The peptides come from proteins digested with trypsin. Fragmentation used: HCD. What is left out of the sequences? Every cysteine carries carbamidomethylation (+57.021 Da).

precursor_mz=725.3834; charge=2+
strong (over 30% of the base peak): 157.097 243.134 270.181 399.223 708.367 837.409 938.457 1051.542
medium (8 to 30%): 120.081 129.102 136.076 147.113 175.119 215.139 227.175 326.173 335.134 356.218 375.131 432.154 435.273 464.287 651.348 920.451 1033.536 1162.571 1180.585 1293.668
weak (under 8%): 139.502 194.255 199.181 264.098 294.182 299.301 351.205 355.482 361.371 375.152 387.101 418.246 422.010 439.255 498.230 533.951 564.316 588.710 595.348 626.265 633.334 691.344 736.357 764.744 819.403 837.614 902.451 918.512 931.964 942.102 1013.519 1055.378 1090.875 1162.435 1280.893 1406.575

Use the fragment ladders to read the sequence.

The precursor m/z of 725.3834 at charge 2+ translates to a neutral mass of 1448.752 Da.

Take water plus a proton (19.018) as the start and read the y series from the C-terminus:
y1 175.119: +156.101 = R
y3 435.273: +260.154 = possibly F + L/I
y4 564.316: +129.043 = E
y5 651.348: +87.032 = S
y6 708.367: +57.019 = G
y7 837.409: +129.042 = E
y8 938.457: +101.048 = T
y9 1051.542: +113.085 = L/I
y10 1180.585: +129.043 = E
y11 1293.668: +113.083 = L/I
Remaining mass between the last y ion and MH+: 156.09 = possibly R, or G + V

Reading from the N-terminal end, the b series starts at a proton (1.007):
b? 157.097: +156.090 = possibly R, or G + V
b? 270.181: +113.084 = L/I
b? 399.223: +129.042 = E
b? 1162.571: +763.348 = residues not identified by this step
Taking water and the last b ion from MH+ leaves 269.18 = possibly L/I + R

From b 1162.571, y 435.273 and the neutral mass: 147.08 = F
From b 1162.571, y 175.119 and the neutral mass: 113.08 = L/I

Partial sequence: [156.090]LELTEGSEFLR. Read L as L or I.

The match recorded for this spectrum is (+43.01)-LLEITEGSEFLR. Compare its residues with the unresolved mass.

(+43.01)-L accounts for the 156.090 gap (calc. 156.090).
Whole peptide: calculated 1448.751 Da, measured 1448.752.

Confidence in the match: very high
Marked peaks:
| m/z | ion |
|---|---|
| 175.12 | y(1)+ |
| 435.27 | y(3)+ |
| 564.32 | y(4)+ |
| 651.35 | y(5)+ |
| 708.37 | y(6)+ |
| 837.41 | y(7)+ |
| 938.46 | y(8)+ |
| 1051.54 | y(9)+ |
| 1180.59 | y(10)+ |
| 1293.67 | y(11)+ |
| 157.10 | b(1)+ |
| 270.18 | b(2)+ |
| 399.22 | b(3)+ |
| 1162.57 | b(10)+ |
| 418.25 | y(3)-NH3+ |
| 633.33 | y(5)-H2O+ |
| 691.34 | y(6)-NH3+ |
| 819.40 | y(7)-H2O+ |
| 920.45 | y(8)-H2O+ |
| 1033.54 | y(9)-H2O+ |
| 595.35 | b(5)-H2O+ |
| 129.10 | a(1)+ |
| 215.14 | int(IT) |
| 243.13 | int(LE) |
| 356.22 | int(LEI) |
| 375.15 | int(TEGS) |
| 120.08 | imm F |